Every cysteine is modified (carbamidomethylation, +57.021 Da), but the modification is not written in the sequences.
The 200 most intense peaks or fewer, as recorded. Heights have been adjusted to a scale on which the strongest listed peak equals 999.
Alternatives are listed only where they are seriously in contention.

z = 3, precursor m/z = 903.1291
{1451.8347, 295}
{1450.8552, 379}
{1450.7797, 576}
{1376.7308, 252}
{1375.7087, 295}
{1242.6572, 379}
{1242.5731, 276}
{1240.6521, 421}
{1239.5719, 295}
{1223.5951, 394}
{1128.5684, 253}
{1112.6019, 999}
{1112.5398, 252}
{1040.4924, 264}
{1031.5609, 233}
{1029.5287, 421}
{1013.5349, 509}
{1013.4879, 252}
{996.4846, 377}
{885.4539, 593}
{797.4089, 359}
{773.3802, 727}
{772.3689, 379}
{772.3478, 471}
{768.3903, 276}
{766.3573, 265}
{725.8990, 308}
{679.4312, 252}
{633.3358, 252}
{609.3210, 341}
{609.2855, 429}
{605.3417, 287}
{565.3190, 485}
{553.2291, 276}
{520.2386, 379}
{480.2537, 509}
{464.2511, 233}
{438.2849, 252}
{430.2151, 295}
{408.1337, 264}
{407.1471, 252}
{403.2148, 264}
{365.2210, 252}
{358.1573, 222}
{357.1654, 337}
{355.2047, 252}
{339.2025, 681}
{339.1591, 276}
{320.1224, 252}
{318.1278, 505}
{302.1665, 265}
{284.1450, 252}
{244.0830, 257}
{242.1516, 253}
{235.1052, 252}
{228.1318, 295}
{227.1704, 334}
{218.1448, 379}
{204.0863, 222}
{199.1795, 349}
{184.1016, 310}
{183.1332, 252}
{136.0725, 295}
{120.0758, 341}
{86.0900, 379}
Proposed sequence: IIQDYYCTLSPLQVQLYEDFAK (90%)
Modifications: only the fixed ones
Calculated mass: 2706.3251 Da
Error: +14.9 ppm
Share of listed intensity explained: 24%
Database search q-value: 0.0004
Protein match: TATA-binding protein-associated factor 172 (BTAF1, O14981)
Position in protein: 1516-1537
Species: Homo sapiens
Order taken from the database: I1-Y5, Y6-S10, P11-L12, Q13-V14, F20-K22
Assignments: y3 = 365.2210 | y4 = 480.2537 | y5 = 609.2855 | y6 = 772.3478 | y7 = 885.4539 | y8 = 1013.4879 | y10 = 1240.6521 | y12 = 1450.7797 | y12^2+ = 725.8990 | b5 = 633.3358 | y8-NH3 = 996.4846 | y10-NH3 = 1223.5951 | b10-H2O = 1239.5719 | a2 = 199.1795

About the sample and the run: The specimen is from Homo sapiens. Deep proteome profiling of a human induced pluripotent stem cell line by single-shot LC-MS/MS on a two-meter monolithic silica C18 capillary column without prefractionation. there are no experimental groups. Experimental condition: strain: 414C2 induced pluripotent stem cell line; material: cells. Digest: trypsin. The data come from TripleTOF 5600.